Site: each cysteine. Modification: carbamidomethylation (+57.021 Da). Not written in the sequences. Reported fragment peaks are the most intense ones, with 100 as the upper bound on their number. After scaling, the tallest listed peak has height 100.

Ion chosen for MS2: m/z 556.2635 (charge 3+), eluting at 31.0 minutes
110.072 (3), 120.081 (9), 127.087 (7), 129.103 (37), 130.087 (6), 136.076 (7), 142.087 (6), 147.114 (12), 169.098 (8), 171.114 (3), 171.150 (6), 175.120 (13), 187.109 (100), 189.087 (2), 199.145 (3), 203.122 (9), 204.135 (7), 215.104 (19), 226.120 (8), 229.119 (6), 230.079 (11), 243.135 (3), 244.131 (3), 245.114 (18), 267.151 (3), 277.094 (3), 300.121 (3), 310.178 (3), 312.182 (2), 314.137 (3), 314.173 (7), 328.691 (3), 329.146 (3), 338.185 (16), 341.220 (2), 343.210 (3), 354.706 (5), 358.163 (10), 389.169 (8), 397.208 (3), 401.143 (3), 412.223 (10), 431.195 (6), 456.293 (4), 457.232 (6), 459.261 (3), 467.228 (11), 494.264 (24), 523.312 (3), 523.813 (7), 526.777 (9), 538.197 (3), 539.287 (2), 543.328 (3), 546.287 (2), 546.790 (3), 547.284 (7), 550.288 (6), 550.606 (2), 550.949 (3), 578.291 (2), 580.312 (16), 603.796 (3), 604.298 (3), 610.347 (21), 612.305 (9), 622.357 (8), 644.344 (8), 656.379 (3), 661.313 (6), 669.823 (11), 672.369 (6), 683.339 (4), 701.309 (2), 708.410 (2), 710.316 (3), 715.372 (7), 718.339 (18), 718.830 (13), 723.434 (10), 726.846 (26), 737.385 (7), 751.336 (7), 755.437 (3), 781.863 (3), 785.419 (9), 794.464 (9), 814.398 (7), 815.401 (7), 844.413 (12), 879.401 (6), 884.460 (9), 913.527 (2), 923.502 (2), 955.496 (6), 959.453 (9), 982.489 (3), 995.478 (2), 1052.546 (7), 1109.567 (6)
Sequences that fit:
1. DVNDNGPAFDKPSYK (very high, 99%)
PTMs: none
Chemical formula: C73H107N19O26
Monoisotopic mass: 1665.7635 Da
Protein: Protocadherin alpha-12 (PCDHA12, Q9UN75)
Residues: 234-248
Observed mass: 1665.769 Da
Marked peaks: 187.109 a(2), 129.103 y(1)-18, 726.846 y(13)^2, 494.264 y(4), 215.104 b(2), 718.339 y(13)-17^2, 147.114 y(1), 669.823 y(12)^2, 120.081 immonium F, 884.460 y(7), 526.777 y(9)^2, 612.305 y(11)^2, 622.357 y(5), 226.120 GPA internal, 136.076 immonium Y, 737.385 y(6), 1052.546 y(9), 955.496 y(8), 661.313 y(12)-17^2, 130.087 y(1)-17, 431.195 PAFD internal, 1109.567 y(10), 604.298 y(11)-17^2 iso1, 546.790 y(10)-18^2 iso1, 310.178 y(2), 603.796 y(11)-17^2, 401.143 NDNG internal, 329.146 b(3), 397.208 y(3), 546.287 y(10)-18^2

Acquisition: Sample from Homo sapiens. Precursors were fragmented using HCD.